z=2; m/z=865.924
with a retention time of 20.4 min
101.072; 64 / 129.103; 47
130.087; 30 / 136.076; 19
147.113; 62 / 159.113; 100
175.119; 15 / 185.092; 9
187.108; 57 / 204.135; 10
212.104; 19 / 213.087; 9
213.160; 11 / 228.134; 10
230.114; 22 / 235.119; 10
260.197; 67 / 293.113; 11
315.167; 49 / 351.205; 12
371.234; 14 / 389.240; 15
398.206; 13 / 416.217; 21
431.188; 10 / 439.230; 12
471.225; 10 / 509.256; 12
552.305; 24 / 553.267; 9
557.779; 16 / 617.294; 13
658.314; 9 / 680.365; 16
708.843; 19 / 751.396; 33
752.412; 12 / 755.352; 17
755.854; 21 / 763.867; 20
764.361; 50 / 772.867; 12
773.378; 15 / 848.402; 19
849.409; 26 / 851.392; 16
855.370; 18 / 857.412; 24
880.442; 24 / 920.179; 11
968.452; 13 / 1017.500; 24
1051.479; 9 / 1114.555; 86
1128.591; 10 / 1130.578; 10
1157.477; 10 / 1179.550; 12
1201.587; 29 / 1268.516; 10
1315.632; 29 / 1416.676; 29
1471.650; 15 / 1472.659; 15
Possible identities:
1. SVQTNSPHEAQYEIK [50%]
2. SVQTNSPHEAQYELK [50%]
Leucine and isoleucine cannot be told apart here.
Precursor neutral mass: 1729.833 Da
Labelled peaks (top candidate): a2 (159.113), y9 (1114.555), y2 (260.197), Imm-Q (101.072), y1 (147.113), b2 (187.108), y13-17^2+ (764.361), b3 (315.167), y1-18 (129.103), y6 (751.396), y1-17 (130.087), y10 (1201.587), y11 (1315.632), y12 (1416.676), y7 (880.442), y8 (1017.500), y4 (552.305), prec-17^2+ (857.412), QT internal (230.114), b4 (416.217), y13-18^2+ (763.867), QT-18 internal (212.104), y12^2+ (708.843), Imm-Y (136.076), b8 (851.392), y9^2+ (557.779), y5 (680.365), b13 13C (1472.659), y3 (389.240), b13 (1471.650), y3-18 (371.234), b4-18 (398.206), b6 (617.294), b11 (1179.550), y13^2+ (772.867), y8^2+ (509.256), YE internal (293.113), QTNS internal (431.188), VQ internal (228.134), PH internal (235.119), y11^2+ (658.314), b10 (1051.479), SP internal (185.092)

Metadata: Proteolytic enzyme: trypsin. Instrument for these spectra: Q Exactive.